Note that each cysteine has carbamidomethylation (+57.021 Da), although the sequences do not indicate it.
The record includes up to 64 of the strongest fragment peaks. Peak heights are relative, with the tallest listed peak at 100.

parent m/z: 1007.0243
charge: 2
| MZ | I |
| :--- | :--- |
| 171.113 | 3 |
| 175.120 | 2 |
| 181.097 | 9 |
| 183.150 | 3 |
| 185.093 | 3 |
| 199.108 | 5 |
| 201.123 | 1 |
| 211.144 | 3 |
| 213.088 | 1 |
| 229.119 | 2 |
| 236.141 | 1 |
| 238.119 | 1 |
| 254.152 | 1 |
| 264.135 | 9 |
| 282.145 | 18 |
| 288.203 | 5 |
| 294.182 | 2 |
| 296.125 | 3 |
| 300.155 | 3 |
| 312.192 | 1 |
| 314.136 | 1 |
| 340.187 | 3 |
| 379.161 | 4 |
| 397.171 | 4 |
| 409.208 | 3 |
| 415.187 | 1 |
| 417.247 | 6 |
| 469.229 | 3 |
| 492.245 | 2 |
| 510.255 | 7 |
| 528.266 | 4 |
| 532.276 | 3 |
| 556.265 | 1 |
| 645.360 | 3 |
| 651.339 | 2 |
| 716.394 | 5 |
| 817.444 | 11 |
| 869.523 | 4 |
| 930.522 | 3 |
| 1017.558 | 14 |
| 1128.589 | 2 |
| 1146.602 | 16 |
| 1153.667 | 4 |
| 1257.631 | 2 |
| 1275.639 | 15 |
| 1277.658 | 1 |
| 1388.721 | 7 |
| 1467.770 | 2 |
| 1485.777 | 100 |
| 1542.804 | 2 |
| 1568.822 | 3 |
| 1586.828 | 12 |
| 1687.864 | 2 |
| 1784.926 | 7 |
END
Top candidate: IDPTTPLEESITALDEIR (confident, 99%)
Theoretical neutral mass: 2012.0314 Da
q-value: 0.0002
Fragment assignments:
y1	175.120
y2	288.203
y3	417.247
y4	532.276
y5	645.360
y6	716.394
y7	817.444
y8	930.522
y9	1017.558
y10	1146.602
y11	1275.639
y12	1388.721
y13	1485.777
y14	1586.828
y15	1687.864
y16	1784.926
b2	229.119
b5	528.266
y10-H2O	1128.589
y11-H2O	1257.631
y13-H2O	1467.770
y14-H2O	1568.822
b4-H2O	409.208
b5-H2O	510.255
a2	201.123
int. PT-CO	171.113
int. PT-H2O	181.097
int. PL-CO	183.150
int. DP-CO	185.093
int. PT	199.108
int. PL	211.144
int. DP	213.088
int. PTT-H2O	282.145
int. TPL-H2O	294.182
int. DPT-H2O	296.125
int. PTT	300.155
int. TPL	312.192
int. DPT	314.136
int. PLE	340.187
int. PLEE	469.229
int. PLEES	556.265

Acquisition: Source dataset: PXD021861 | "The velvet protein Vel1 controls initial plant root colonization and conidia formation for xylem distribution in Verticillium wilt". Sample from Verticillium dahliae JR2. Conditions of this sample: strain: JR2; material: mycelium; medium: potato dextrose medium; time: 72 h growth; extract: GFP-Trap affinity pull-down. Proteolysis: trypsin. Data were collected on Q Exactive HF. Fragment peaks have been charge-reduced to 1+ wherever their charge could be determined.